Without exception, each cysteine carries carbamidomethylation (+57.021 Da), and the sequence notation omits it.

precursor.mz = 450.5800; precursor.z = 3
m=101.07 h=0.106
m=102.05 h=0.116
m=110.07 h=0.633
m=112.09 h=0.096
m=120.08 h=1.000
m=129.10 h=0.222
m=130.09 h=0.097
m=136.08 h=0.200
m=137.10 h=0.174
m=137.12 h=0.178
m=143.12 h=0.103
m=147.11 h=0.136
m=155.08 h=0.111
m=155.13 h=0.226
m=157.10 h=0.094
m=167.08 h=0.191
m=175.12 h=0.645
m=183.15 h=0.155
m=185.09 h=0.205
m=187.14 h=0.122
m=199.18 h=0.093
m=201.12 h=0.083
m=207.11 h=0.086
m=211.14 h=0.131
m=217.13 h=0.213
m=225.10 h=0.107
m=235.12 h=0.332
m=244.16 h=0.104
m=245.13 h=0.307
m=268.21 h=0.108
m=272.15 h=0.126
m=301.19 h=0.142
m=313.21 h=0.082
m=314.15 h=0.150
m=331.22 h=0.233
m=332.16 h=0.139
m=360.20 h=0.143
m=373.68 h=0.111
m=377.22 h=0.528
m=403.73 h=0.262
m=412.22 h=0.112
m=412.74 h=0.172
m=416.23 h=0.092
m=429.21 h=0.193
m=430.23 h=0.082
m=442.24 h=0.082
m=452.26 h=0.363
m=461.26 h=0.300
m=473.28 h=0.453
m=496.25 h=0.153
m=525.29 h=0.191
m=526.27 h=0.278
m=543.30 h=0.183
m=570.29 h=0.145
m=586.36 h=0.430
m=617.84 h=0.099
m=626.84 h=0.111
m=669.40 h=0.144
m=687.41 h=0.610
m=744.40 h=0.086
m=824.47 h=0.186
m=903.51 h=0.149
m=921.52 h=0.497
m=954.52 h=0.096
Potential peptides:
- PPSFPHTILQGR, 0.90
- PSPFPHTILQGR, 0.05
PTMs: none
Elemental formula: C62H96N18O16
Monoisotopic mass: 1348.7252 Da
Share of listed intensity explained: 63%
Organism: Homo sapiens
Order not shown by the fragments: P2-F4, Q10-G11
Identified fragments (best match):
m/z 101.07: Q immonium
m/z 110.07: H immonium
m/z 112.09: R-NH3 immonium
m/z 120.08: F immonium
m/z 157.10: internal-PS-CO
m/z 167.08: internal-PS-H2O
m/z 175.12: y1
m/z 185.09: internal-PS
m/z 217.13: internal-FP-CO
m/z 235.12: internal-PH
m/z 245.13: internal-FP
m/z 332.16: b6^2
m/z 360.20: y3
m/z 373.68: b7-H2O^2
m/z 403.73: y7-H2O^2
m/z 412.74: y7^2
m/z 429.21: b4
m/z 430.23: b8-H2O^2
m/z 452.26: y8-H2O^2
m/z 461.26: y8^2
m/z 473.28: y4
m/z 526.27: b5
m/z 586.36: y5
m/z 617.84: y11-H2O^2
m/z 626.84: y11^2
m/z 669.40: y6-H2O
m/z 687.41: y6
m/z 824.47: y7
m/z 903.51: y8-H2O
m/z 921.52: y8

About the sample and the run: The sample material stems from Homo sapiens. Sample details: strain: HEK293; material: cells; extract: total proteome; method: SILAC labelling; fraction: 10. Ion dissociation was performed by HCD.